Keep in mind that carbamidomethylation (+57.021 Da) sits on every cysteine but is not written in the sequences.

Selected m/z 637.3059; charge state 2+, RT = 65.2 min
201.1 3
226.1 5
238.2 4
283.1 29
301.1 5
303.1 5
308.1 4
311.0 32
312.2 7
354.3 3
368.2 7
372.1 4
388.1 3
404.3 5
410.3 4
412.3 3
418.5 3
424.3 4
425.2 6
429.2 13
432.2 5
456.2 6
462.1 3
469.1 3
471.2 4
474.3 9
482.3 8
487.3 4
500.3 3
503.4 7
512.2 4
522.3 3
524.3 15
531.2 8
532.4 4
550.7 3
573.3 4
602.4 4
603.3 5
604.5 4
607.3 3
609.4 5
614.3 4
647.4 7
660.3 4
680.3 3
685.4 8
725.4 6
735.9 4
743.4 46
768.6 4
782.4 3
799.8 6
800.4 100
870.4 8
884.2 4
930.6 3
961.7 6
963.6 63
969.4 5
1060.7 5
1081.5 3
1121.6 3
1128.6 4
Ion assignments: y(2) +QR = 303.1; y(3) +T = 404.3; y(6) +PNQ = 743.4; y(7) +G = 800.4; y(8) +Y = 963.6; y(8) 2+ = 482.3; b(2) +FY = 311.0; b(3) +Y = 474.3; b(4) +G = 531.2; b(7) +PNQ = 870.4; y(7)-H2O = 782.4; b(3)-H2O = 456.2; b(9)-H2O = 1081.5; a(2) = 283.1
Peptide: FYYGPNQTQR (very high, 99%)
Modified residues: none | Chemical formula: C58H80N16O17 | Mass error: +6.7 ppm | Explained intensity: 58% | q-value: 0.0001 | Neutral mass: 1272.597 Da

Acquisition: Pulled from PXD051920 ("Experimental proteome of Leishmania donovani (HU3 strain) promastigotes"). Sample organism: Leishmania donovani. The sample: strain: HU3; material: promastigote cells; time: mid-logarithmic growth phase; medium: RPMI with 10% fetal bovine serum and hemin. Enzyme used for proteolysis: trypsin. The instrument was LTQ Orbitrap Velos. Fragment tolerance: 0.5 m/z.